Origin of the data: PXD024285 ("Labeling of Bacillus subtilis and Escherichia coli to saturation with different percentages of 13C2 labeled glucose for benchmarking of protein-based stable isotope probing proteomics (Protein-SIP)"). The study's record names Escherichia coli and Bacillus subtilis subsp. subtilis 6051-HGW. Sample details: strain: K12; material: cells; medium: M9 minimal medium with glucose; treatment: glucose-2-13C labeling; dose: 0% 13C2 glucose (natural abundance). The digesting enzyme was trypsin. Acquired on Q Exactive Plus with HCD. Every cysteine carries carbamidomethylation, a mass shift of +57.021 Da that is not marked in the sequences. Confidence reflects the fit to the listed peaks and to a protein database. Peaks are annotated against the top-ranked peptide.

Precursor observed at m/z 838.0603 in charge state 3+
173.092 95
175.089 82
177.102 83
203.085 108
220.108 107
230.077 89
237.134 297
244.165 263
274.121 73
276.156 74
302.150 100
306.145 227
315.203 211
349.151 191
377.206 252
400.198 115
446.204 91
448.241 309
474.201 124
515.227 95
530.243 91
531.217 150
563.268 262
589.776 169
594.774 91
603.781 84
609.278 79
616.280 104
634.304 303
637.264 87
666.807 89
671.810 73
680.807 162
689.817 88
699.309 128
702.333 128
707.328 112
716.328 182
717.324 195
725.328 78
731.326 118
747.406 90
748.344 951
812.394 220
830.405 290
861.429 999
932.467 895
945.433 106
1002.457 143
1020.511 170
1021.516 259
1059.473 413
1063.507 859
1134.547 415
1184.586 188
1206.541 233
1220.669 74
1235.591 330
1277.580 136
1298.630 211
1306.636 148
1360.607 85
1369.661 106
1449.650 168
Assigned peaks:
276.156,y2 +EK
377.206,y3 +T
448.241,y4 +A
563.268,y5 +D
634.304,y6 +A
748.344,y7 +N
861.429,y8 +L
932.467,y9 +A
1063.507,y10 +M
1134.547,y11 +A
1235.591,y12 +T
1306.636,y13 +A
237.134,b2 +VH
400.198,b3 +Y
515.227,b4 +D
616.280,b5 +T
717.324,b6 +T
830.405,b7 +L
945.433,b8 +N[+0.9840]
1002.457,b9 +G
1059.473,b10 +G
530.243,b10(2+)
1206.541,b11 +F
603.781,b11(2+)
1277.580,b12 +A
689.817,b13(2+) +T
1449.650,b14 +A
725.328,b14(2+)
731.326,y7-NH3
699.309,b6-H2O
812.394,b7-H2O
594.774,b11-H2O(2+)
1360.607,b13-H2O
680.807,b13-H2O(2+)
716.328,b14-H2O(2+)
173.092,internal-AT
175.089,internal-AM-CO
203.085,internal-AM
230.077,internal-N[+0.9840]GG
274.121,internal-AMA
Top hit: VHYDTTLN[+0.9840]GGFATAMALNADATEK (confidence 99%)
Modifications: deamidation on N8 | Chemical formula: C108H166N28O39S | Monoisotopic mass: 2511.1588 Da | Explained intensity: 74% | Bond coverage: 21 of 23 | Observed mass: 2511.159 Da | Residues whose order the peaks leave open: V1-H2, E23-K24